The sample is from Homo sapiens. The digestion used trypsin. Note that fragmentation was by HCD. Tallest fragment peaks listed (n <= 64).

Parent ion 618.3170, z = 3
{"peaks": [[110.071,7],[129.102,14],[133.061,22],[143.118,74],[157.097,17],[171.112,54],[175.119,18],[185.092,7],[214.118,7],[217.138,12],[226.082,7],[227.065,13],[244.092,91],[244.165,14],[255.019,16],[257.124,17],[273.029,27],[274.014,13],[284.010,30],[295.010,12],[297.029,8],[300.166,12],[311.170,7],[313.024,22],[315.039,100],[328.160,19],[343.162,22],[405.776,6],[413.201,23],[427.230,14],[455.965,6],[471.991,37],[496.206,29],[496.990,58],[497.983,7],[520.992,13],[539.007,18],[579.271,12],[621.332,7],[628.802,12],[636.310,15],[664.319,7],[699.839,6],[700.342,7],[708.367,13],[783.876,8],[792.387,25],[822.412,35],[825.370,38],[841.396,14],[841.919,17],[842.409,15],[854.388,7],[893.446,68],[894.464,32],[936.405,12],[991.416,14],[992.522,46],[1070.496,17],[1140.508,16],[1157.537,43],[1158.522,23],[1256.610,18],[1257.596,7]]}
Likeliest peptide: AVVGGAAAVSTQAMHNGSPK
Probability: 0.90
Lower-ranked matches: none found
Mods: none
Calculated monoisotopic mass: 1851.9261 Da
Share of listed intensity explained: 29%
From protein: Leucine-rich repeat and calponin homology domain-containing protein 4 (LRCH4, O75427)
Taxon: Homo sapiens
Precursor neutral mass: 1851.929 Da
Fragment assignments: 110.071 H immonium | 129.102 y(1)-H2O | 143.118 a(2) | 157.097 y(3)-H2O++ | 171.112 b(2) | 214.118 int VGG | 244.165 y(2) | 257.124 int GGAA | 579.271 y(11)++ | 628.802 y(12)++ | 664.319 y(13)++ | 699.839 y(14)++ | 700.342 y(14)++ isotope | 783.876 y(17)-NH3++ | 792.387 y(17)++ | 841.396 y(8) | 841.919 y(18)++ | 1070.496 y(10) | 1140.508 y(11)-NH3 | 1157.537 y(11) | 1256.610 y(12)